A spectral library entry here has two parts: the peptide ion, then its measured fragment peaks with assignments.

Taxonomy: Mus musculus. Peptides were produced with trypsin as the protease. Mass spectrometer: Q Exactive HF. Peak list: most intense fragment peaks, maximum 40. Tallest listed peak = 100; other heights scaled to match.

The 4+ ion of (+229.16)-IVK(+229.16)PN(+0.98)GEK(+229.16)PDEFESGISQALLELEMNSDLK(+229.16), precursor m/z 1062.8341
185.128	13	AL internal
215.139	12	LE-CO internal
216.098	17	SQ internal
230.170	97	whole tag
243.134	25	LE internal
287.135	16	SQA internal
343.254	19	b1
376.275	85	y1
442.322	13	b2
489.359	100	y2
506.333	91	b5²⁺
589.691	31	b10³⁺
604.386	27	y3
691.418	32	y4
724.742	13	b13³⁺
753.753	17	b14³⁺
772.760	58	b15³⁺
777.994	20	b8²⁺
799.580	24	b3
801.123	20	?
805.461	49	y5
810.455	46	b16³⁺
833.462	35	?
839.136	17	?
839.467	32	b17³⁺
845.141	23	?
876.148	39	?
882.152	48	b18³⁺
884.034	37	b10²⁺
905.831	31	b19³⁺
936.501	46	y6
948.555	13	b11²⁺
1011.659	33	b5
1065.543	31	y7
1086.609	14	b13²⁺
1158.638	30	b15²⁺
1178.627	18	y8
1215.178	15	b16²⁺
1307.669	15	y9
1322.730	12	b18²⁺
Est. probability: 0.98

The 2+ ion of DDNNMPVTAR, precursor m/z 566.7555
145.097	6	TA-CO internal
158.093	13	y1-NH3
169.134	17	PV-CO internal
173.092	10	TA internal
175.119	41	y1
184.072	8	?
185.056	30	?
197.129	18	PV internal
203.066	12	a2
212.067	12	?
212.532	18	?
213.051	5	b2-H2O
229.093	10	NN internal
230.077	7	DN internal
230.170	17	?
231.061	14	b2
246.156	7	y2
269.077	5	?
280.165	5	PVT-H2O internal
298.176	14	PVT internal
304.041	7	?
309.083	6	?
310.067	6	?
326.081	5	?
327.094	10	b3-H2O
330.177	17	y3-NH3
345.103	7	b3
347.203	16	y3
351.202	5	?
369.213	5	PVTA internal
414.125	6	?
442.121	10	b4-NH3
446.272	13	y4
525.314	5	y5-H2O
526.299	9	y5-NH3
543.325	100	y5
674.366	17	y6
788.408	6	y7
975.677	6	?
978.684	7	?
Est. probability: 0.99